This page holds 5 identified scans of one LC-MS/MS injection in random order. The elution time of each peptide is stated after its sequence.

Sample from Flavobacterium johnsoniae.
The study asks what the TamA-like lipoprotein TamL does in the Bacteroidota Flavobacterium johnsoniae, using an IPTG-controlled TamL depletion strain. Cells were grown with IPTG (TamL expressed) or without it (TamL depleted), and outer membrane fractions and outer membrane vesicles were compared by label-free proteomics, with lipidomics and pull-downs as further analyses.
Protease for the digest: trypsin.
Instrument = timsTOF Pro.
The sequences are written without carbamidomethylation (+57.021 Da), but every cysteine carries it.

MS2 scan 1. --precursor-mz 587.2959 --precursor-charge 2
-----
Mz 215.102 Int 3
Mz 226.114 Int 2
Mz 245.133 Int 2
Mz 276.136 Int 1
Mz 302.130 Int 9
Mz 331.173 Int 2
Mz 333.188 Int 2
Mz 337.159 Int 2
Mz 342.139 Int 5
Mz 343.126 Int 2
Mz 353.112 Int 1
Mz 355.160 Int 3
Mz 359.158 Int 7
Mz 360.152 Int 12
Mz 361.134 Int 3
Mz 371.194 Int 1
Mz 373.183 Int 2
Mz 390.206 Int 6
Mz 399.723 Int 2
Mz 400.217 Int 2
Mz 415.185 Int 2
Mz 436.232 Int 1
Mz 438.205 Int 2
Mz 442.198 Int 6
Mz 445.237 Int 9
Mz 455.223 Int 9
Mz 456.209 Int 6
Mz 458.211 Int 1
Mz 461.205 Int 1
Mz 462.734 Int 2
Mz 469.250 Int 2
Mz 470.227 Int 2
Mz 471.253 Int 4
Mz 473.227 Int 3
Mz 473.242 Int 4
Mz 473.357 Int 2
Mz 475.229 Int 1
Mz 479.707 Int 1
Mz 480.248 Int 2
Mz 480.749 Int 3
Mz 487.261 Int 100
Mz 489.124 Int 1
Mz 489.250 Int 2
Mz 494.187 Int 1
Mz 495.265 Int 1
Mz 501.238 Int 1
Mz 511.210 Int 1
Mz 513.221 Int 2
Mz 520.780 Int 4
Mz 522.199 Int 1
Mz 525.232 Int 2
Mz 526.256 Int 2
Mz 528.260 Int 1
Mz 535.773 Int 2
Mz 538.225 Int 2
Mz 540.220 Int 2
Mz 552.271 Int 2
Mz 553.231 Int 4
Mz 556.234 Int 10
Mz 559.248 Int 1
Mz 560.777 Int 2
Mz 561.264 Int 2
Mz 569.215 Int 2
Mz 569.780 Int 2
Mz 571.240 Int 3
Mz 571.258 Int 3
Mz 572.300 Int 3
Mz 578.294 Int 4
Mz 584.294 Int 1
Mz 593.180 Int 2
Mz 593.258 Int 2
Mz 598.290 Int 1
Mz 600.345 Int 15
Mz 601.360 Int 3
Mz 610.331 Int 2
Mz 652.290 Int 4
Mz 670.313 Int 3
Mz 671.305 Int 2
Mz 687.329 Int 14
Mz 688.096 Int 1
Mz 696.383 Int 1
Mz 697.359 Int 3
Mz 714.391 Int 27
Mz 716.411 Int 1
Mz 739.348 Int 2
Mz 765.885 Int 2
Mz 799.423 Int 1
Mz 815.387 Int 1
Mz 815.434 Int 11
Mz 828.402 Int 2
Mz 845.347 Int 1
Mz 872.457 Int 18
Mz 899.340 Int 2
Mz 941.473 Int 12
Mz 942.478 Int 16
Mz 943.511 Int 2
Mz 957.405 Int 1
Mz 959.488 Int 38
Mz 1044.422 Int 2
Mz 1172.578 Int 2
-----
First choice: DVSGTNLPGASR (prob. 99%)
Annotated peaks: y5+ 487.261; y10+ 959.488; y7+ 714.391; y9+ 872.457; y6+ 600.345; b7+ 687.329; internal-SGTN 360.152; y10-H2O+ 941.473; y8+ 815.434; b6-H2O+ 556.234; b3+ 302.130; b4+ 359.158; y4+ 390.206; prec-H2O++ 578.294; y11-H2O++ 520.780; y7-NH3+ 697.359; b2+ 215.102; y3+ 333.188; y10++ 480.248; y5-H2O+ 469.250; y4-NH3+ 373.183; y7-H2O+ 696.383
Retention time: 24.3 min

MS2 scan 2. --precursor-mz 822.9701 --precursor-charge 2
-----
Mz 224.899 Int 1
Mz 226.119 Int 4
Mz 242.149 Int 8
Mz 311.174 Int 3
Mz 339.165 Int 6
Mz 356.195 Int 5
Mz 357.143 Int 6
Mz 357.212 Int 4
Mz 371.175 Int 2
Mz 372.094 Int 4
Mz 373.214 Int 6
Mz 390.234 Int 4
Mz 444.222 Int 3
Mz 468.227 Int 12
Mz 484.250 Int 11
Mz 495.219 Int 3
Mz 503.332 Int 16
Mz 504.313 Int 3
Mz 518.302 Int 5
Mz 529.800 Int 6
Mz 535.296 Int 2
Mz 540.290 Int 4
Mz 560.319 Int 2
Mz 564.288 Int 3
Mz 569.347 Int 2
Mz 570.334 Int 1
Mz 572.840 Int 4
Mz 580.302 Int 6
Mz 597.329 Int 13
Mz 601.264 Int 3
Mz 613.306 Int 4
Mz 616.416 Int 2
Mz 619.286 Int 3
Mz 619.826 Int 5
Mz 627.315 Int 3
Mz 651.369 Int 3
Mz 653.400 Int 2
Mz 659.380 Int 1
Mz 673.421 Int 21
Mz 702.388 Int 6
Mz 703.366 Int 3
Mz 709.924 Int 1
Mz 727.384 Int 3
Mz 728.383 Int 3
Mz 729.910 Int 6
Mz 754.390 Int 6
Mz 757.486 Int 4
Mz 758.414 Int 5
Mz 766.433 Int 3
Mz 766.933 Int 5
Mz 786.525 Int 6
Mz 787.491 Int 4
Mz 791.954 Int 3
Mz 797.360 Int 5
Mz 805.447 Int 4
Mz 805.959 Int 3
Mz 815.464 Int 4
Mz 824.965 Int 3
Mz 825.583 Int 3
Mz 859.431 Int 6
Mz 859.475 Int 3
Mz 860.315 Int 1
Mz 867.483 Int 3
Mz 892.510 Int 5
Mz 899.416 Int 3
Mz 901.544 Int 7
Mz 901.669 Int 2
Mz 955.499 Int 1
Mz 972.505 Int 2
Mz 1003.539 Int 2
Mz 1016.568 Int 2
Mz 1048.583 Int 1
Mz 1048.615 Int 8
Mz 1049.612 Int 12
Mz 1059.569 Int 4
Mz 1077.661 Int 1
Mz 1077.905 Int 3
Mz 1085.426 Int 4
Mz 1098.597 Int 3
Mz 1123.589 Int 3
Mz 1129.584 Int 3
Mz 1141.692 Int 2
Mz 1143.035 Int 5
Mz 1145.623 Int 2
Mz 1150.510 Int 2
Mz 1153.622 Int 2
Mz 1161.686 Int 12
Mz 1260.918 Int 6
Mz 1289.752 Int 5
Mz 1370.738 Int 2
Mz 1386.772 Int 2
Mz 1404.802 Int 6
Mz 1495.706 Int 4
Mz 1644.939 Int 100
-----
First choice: IQNQLFDLGIIDKK (prob. 99%)
Annotated peaks: prec+ 1644.939; y6+ 673.421; b5+ 597.329; y10+ 1161.686; b4+ 484.250; y9+ 1048.615; b2+ 242.149; y8+ 901.544; b7+ 859.431; b5-NH3+ 580.302; y3-NH3+ 373.214; y12++ 702.388; b3-NH3+ 339.165; y13++ iso1 766.933; y11+ 1289.752; b3+ 356.195; internal-IDK 357.212; y10-NH3++ 572.840; y3+ 390.234; y13++ 766.433; b6-NH3+ 727.384; b8+ 972.505; y12-NH3+ 1386.772; b12+ 1370.738; b8-NH3+ 955.499
Retention time: 72.0 min

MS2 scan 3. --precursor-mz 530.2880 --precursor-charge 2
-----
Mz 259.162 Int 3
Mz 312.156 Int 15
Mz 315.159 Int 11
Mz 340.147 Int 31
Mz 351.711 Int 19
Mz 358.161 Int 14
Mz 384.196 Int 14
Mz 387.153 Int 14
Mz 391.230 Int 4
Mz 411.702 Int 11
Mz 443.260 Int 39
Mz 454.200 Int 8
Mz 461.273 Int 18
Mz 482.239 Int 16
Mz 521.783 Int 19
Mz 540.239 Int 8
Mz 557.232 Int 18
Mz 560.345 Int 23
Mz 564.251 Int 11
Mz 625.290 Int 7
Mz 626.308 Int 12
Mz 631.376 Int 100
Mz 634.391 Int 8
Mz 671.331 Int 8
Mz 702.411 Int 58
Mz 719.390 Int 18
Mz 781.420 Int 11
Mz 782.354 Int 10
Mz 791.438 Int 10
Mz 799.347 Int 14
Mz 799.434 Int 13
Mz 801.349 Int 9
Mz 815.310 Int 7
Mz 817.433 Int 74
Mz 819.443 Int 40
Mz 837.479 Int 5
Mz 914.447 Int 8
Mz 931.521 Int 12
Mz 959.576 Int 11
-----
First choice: ELDAAVAKDK (prob. 99%)
Annotated peaks: y6+ 631.376; y8+ 817.433; y7+ 702.411; y4-H2O+ 443.260; b3-H2O+ 340.147; y5+ 560.345; y7++ 351.711; prec-NH3++ 521.783; y4+ 461.273; b3+ 358.161; y8-H2O+ 799.434; b8-NH3+ 781.420
Retention time: 12.8 min

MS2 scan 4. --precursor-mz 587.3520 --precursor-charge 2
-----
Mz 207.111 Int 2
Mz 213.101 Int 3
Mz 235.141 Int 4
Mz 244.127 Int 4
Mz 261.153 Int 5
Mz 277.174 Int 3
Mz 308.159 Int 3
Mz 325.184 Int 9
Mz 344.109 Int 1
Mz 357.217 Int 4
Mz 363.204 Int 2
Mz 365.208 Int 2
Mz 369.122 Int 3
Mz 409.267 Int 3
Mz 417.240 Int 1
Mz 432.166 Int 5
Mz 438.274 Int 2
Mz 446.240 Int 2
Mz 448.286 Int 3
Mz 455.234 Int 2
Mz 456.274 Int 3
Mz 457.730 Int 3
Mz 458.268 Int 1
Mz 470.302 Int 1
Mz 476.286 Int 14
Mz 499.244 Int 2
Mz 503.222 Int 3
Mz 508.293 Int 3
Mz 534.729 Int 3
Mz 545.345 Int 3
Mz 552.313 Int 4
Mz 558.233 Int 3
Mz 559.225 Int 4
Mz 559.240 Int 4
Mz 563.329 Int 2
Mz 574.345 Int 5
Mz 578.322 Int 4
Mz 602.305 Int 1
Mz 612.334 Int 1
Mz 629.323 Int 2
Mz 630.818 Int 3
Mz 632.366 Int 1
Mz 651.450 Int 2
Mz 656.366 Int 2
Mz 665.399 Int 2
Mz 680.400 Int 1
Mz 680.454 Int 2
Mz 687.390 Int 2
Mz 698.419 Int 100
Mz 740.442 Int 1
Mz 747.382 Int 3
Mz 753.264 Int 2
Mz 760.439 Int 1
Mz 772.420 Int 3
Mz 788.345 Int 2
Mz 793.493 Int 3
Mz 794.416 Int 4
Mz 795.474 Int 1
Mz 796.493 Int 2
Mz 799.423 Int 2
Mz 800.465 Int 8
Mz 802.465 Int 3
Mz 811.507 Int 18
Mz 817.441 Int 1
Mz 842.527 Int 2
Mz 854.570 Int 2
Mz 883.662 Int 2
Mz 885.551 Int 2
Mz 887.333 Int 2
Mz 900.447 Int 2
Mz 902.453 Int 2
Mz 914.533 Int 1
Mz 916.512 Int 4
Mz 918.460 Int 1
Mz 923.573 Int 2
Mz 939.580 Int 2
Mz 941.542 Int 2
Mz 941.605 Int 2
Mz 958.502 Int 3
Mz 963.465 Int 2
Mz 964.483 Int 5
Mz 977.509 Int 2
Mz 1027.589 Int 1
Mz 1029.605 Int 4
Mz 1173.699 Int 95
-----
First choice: SFKIPNLINK (prob. 99%)
Annotated peaks: y6+ 698.419; prec+ 1173.699; y7+ 811.507; b4+ 476.286; b7+ 800.465; y2+ 261.153; y2-NH3+ 244.127; y3-NH3+ 357.217; internal-PNLIN 552.313; a2+ 207.111; y8+ 939.580; b6+ 687.390; b3+ 363.204; b4-H2O+ 458.268; y8++ 470.302; b9+ 1027.589
Retention time: 61.0 min

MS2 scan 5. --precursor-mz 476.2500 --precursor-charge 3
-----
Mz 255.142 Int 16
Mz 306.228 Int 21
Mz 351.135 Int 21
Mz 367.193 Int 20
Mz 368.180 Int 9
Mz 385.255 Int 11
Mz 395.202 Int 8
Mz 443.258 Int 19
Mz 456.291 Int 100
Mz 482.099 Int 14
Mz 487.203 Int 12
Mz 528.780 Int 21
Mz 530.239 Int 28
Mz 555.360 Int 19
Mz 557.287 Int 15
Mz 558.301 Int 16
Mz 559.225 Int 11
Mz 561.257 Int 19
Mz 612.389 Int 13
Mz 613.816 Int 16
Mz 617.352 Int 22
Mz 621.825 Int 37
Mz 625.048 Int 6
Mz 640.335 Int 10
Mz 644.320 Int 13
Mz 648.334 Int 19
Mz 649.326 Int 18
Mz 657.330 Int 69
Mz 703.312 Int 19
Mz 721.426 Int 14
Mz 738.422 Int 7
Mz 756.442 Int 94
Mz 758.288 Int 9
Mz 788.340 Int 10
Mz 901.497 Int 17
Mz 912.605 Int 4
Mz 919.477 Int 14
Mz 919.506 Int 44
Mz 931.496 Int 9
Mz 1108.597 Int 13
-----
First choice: LAEGHYGSGVAIPR (prob. 99%)
Annotated peaks: y4+ 456.291; y8+ 756.442; y13++ 657.330; y9+ 919.506; y12++ 621.825; y10++ 528.780; y5+ 555.360; y13-H2O++ 648.334; y9-H2O+ 901.497; y2-NH3+ 255.142; y11++ 557.287; y6+ 612.389; y3+ 385.255; y8-H2O+ 738.422
Retention time: 35.0 min